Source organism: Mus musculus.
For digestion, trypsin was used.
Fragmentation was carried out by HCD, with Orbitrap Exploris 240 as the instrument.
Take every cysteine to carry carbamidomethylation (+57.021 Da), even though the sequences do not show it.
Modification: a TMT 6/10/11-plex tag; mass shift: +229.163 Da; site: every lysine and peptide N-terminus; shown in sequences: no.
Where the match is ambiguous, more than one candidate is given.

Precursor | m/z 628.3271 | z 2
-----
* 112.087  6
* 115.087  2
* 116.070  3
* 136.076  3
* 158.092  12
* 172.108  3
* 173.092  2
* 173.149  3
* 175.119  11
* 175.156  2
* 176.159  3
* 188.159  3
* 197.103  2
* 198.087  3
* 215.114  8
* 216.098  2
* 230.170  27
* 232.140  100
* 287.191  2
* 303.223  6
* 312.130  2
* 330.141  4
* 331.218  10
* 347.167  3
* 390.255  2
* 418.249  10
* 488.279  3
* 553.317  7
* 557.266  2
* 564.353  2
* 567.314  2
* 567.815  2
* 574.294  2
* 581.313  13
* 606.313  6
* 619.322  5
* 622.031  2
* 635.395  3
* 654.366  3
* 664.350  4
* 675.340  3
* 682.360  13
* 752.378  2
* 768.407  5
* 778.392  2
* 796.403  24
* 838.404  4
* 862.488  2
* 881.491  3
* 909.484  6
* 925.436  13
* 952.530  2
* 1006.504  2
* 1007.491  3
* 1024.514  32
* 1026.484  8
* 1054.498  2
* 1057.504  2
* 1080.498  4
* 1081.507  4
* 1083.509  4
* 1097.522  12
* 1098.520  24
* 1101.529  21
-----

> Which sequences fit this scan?
- TSYTNLDGR (0.99)

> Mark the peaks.
y2 = 232.140, b7 = 1024.514, tag ion = 230.170, b5 = 796.403, y8 = 925.436, b3 = 581.313, b4 = 682.360, y1-NH3 = 158.092, y1 = 175.119, b1 = 331.218, b2 = 418.249, y2-NH3 = 215.114, a3 = 553.317, immonium R-NH3 = 112.087, b6 = 909.484, a1 = 303.223, p-H2O²⁺ = 619.322, a5 = 768.407, y3-NH3 = 330.141, b4-H2O = 664.350, y7 = 838.404, y6 = 675.340, a6 = 881.491, b7-NH3 = 1007.491, immonium Y = 136.076, a4 = 654.366, y3 = 347.167, internal TN-H2O = 198.087, b5-H2O = 778.392, a2 = 390.255, y5 = 574.294, internal TN = 216.098, y5-NH3 = 557.266, b7-H2O = 1006.504